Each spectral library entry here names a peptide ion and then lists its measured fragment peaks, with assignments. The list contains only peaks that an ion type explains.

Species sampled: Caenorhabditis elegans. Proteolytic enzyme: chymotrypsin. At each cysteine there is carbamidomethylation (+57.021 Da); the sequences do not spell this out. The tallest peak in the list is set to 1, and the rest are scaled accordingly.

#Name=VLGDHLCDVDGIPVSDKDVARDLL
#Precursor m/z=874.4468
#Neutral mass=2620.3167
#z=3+
           m/z  интенсивность      отнесение
--------------------------------------------
       169.134          0.305     int(PV-28)
       185.165          0.100             a2
       197.129          0.176        int(PV)
       284.161          0.081       int(PVS)
       310.116          0.064       int(GDH)
       423.200          0.099      int(LGDH)
       494.273          0.089             a5
       522.268          0.109             b5
       587.354          0.078             y5
       607.359          0.058             a6
       635.352          0.165             b6
       642.311          0.066    int(PVSDKD)
       686.421          0.293             y6
       801.450          0.230             y7
       910.412          0.241             b8
       929.544          0.286             y8
       991.463          0.052          b9-18
      1009.476          0.081             b9
      1044.568          0.061             y9
      1124.508          0.100            b10
      1131.604          0.497            y10
      1181.528          0.410            b11
      1230.672          0.181            y11
      1266.615          0.065            a12
      1294.613          0.152            b12
      1310.710          0.057         y12-17
      1327.726          1.000            y12
//
Confidence: 99%

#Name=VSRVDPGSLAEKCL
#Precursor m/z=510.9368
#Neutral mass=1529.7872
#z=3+
           m/z  интенсивность      отнесение
--------------------------------------------
       132.102          0.058             y1
       155.081          0.062        int(PG)
       173.092          0.049     int(AE-28)
       173.128          0.119     int(SL-28)
       201.087          0.058        int(AE)
       201.123          0.051        int(SL)
       240.134          0.206     int(EK-18)
       258.145          0.063        int(EK)
       274.122          0.067          y2-18
       279.155          0.066           b5^2
       292.133          0.310             y2
       329.182          0.081       int(AEK)
       343.209          0.057             b3
       356.194          0.049           b7^2
       418.176          0.104       int(EKC)
       420.228          0.266             y3
       458.236          0.162      int(SRVD)
       489.213          0.216      int(AEKC)
       531.261          0.075          y4-18
       539.295          0.047          b5-18
       549.271          0.163             y4
       557.305          1.000             b5
       602.298          0.057          y5-18
       620.308          0.358             y5
       711.380          0.314             b7
       733.387          0.049             y6
       770.416          0.175             a8
       780.402          0.575          b8-18
       798.412          0.553             b8
       883.500          0.063             a9
       911.495          0.063             b9
//
Confidence: 99%

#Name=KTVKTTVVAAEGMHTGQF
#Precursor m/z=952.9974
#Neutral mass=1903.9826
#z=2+
           m/z  интенсивность      отнесение
--------------------------------------------
       228.171          0.417        int(VK)
       230.150          0.358             b2
       239.114          0.427        int(HT)
       269.107          0.272        int(MH)
       277.118          0.221          y2-17
       311.209          0.319          b3-18
       329.219          0.732             b3
       424.194          0.248      int(HTGQ)
       430.267          0.268      int(TVKT)
       457.314          0.475             b4
       558.362          0.240             b5
       571.263          0.325          y5-18
       589.276          1.000             y5
       720.314          0.220             y6
       740.473          0.248          b7-18
       758.481          0.274             b7
       777.336          0.595             y7
       857.551          0.243             b8
       906.374          0.239             y8
       977.418          0.402             y9
      1048.455          0.507            y10
      1147.524          0.529            y11
      1316.729          0.391            b13
      1347.640          0.250            y13
      1448.691          0.414            y14
//
Confidence: 98%

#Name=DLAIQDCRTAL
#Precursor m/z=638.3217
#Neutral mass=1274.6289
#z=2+
           m/z  интенсивность      отнесение
--------------------------------------------
       185.128          0.104          y2-18
       201.124          0.833             a2
       229.119          1.000             b2
       242.150          0.065        int(IQ)
       244.093          0.075        int(QD)
       300.156          0.549             b3
       620.320          0.673             y5
       735.347          0.385             y6
       846.379          0.172          y7-17
       863.406          0.829             y7
       976.491          0.409             y8
      1047.528          0.329             y9
//
Confidence: 99%

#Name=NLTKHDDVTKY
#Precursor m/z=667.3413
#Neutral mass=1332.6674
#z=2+
           m/z  интенсивность      отнесение
--------------------------------------------
       136.076          0.268     Y immonium
       200.140          1.000             a2
       212.140          0.294     int(TK-18)
       228.135          0.495             b2
       230.150          0.992        int(TK)
       293.150          0.119          y2-17
       310.177          0.602             y2
       329.182          0.171             b3
       368.121          0.155       int(HDD)
       411.224          0.136             y3
       412.701          0.185           b7^2
       467.190          0.330      int(HDDV)
       576.328          0.244          b5-18
       576.804          0.116          b10^2
       658.834          0.200      prec-17^2
       709.365          0.116             b6
       824.394          0.261             b7
       877.408          0.373             y7
       923.461          0.384             b8
      1005.501          0.120             y8
      1006.497          0.285          b9-18
      1024.512          0.274             b9
      1106.549          0.311             y9
//
Confidence: 99%